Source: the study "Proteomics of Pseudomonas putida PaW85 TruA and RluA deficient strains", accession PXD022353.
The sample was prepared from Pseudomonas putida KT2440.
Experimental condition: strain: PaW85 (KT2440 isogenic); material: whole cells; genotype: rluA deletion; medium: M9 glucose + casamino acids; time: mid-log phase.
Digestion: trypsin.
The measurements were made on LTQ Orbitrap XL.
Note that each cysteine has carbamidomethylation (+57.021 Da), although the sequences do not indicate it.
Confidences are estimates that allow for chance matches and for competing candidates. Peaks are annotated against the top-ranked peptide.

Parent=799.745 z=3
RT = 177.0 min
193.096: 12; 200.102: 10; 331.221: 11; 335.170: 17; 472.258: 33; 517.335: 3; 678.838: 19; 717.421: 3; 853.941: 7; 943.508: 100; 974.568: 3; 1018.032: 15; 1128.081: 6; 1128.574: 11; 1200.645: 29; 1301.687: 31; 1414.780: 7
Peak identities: 517.335 is y_4, 717.421 is y_6 +AE, 943.508 is y_8 +PE, 472.258 is y_8++, 1200.645 is y_11 +GSL, 1301.687 is y_12 +T, 1414.780 is y_13 +L, 853.941 is y_15++ +EY, 1018.032 is y_18++ +TNI, 1128.081 is y_20++ +GY, 200.102 is b_3 +AAG, 1128.574 is y_20++ 13C
Possible sequences: {"AAGYTNIEYLTGSLPEAELKEK": "weak, 45%", "AAGYTNIEYLTGSIPEAELKEK": "weak, 45%"}
The I/L forms fit the peaks equally well.
Neutral mass: 2396.213 Da